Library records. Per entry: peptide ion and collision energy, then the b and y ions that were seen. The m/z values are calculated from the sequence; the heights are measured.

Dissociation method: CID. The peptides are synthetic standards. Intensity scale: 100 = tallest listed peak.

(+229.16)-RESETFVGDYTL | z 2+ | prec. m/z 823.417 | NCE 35
(386.2713;1) (b1)
(490.2560;3) (b6 2+)
(515.3139;1) (b2)
(539.7902;7) (b7 2+)
(568.2613;3) (y5)
(625.8144;100) (b9 2+)
(667.3297;1) (y6)
(707.3460;17) (b10 2+)
(731.3885;3) (b4)
(757.8699;23) (b11 2+)
(814.3981;7) (y7)
(979.5046;4) (b6)
(1078.5730;6) (b7)
(1135.5945;1) (b8)
(1250.6215;4) (b9)
(1413.6848;2) (b10)

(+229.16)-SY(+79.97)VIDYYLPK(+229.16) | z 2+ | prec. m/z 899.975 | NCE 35
(317.2022;1) (b1)
(376.2757;13) (y1)
(473.3285;100) (y2)
(560.2319;3) (b2)
(586.4125;21) (y3)
(659.3003;9) (b3)
(749.4759;15) (y4)
(772.3844;16) (b4)
(887.4113;55) (b5)
(912.5392;41) (y5)
(1027.5662;12) (y6)
(1050.4746;18) (b6)
(1140.6503;7) (y7)
(1213.5380;37) (b7)
(1239.7186;4) (y8)
(1326.6221;69) (b8)
(1423.6748;1) (b9)
(1482.7483;1) (y9)

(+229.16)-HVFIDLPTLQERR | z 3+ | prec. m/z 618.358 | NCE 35
(230.6350;6) (y3 2+)
(307.1866;1) (b3 2+)
(331.2201;7) (y2)
(367.2291;6) (b1)
(401.7301;1) (y6 2+)
(421.2421;11) (b5 2+)
(450.2565;6) (y7 2+)
(466.2975;8) (b2)
(477.7841;1) (b6 2+)
(506.7986;100) (y8 2+)
(526.3105;2) (b7 2+)
(564.3120;2) (y9 2+)
(576.8344;2) (b8 2+)
(588.3212;2) (y4)
(633.3764;2) (b9 2+)
(694.3882;5) (y11 2+)
(697.4057;1) (b10 2+)
(701.4053;1) (y5)
(726.4500;5) (b4)
(743.9225;12) (y12 2+)
(761.9270;4) (b11 2+)
(802.4530;1) (y6)
(839.9775;10) (b12 2+)
(841.4769;64) (b5)
(899.5057;2) (y7)
(954.5610;6) (b6)
(1012.5898;2) (y8)
(1522.8467;2) (b11)

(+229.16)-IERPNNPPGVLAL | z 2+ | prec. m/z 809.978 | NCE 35
(343.2543;3) (b1)
(472.2969;4) (b2)
(477.2719;5) (b6 2+)
(525.7983;8) (b7 2+)
(569.3657;3) (y6)
(574.3247;3) (b8 2+)
(602.8354;22) (b9 2+)
(628.3979;7) (b3)
(638.8541;33) (y12 2+)
(652.3696;75) (b10 2+)
(666.4185;35) (y7)
(708.9117;100) (b11 2+)
(744.4302;95) (b12 2+)
(780.4614;1) (y8)
(839.4937;4) (b5)
(953.5366;33) (b6)
(991.5571;4) (y10)
(1050.5894;3) (b7)
(1147.6421;6) (b8)
(1204.6636;2) (b9)
(1276.7008;6) (y12)
(1303.7321;7) (b10)
(1416.8160;2) (b11)